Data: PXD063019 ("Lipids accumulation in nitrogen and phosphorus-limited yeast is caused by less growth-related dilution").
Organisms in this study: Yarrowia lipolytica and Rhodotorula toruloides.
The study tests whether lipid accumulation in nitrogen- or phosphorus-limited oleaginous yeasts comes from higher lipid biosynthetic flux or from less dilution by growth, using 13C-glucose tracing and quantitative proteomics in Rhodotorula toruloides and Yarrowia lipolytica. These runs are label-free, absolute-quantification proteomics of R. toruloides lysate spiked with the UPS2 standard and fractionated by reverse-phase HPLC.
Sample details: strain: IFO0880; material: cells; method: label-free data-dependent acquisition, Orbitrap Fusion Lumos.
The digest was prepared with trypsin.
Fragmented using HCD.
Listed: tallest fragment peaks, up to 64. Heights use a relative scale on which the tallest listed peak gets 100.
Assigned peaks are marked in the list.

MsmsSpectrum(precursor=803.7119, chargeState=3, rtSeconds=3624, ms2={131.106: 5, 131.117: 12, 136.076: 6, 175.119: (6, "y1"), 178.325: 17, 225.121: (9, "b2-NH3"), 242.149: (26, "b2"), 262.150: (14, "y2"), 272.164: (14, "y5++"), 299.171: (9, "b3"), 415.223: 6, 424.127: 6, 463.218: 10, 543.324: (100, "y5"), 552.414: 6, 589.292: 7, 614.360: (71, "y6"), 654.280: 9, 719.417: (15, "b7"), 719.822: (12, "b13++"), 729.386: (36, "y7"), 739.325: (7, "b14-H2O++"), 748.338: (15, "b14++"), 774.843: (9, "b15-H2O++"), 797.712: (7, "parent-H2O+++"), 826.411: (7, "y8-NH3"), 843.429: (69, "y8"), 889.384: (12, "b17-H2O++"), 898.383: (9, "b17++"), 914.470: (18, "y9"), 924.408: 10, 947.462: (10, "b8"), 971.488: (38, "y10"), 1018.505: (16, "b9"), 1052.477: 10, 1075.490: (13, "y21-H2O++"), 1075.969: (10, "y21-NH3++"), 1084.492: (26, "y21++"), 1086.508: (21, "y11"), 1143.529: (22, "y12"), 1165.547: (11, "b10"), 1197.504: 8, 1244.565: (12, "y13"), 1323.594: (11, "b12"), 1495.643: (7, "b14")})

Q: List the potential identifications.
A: LQGLGHLC(nem)AM(ox)TGDGANDAPALSR (0.99)

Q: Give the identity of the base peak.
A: m/z 543.324 is due to y5, that is, the last 5 residues (PALSR), charge 1+.

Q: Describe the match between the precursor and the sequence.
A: The m/z should be 803.7144 in theory, so the error is -3.1 ppm.

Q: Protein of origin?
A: Plasma membrane ATPase (Rt10032_c17g5871, A0A511KQR0, Rhodotorula toruloides), residues 656 to 678; the same sequence is also encoded elsewhere (other genes: 2).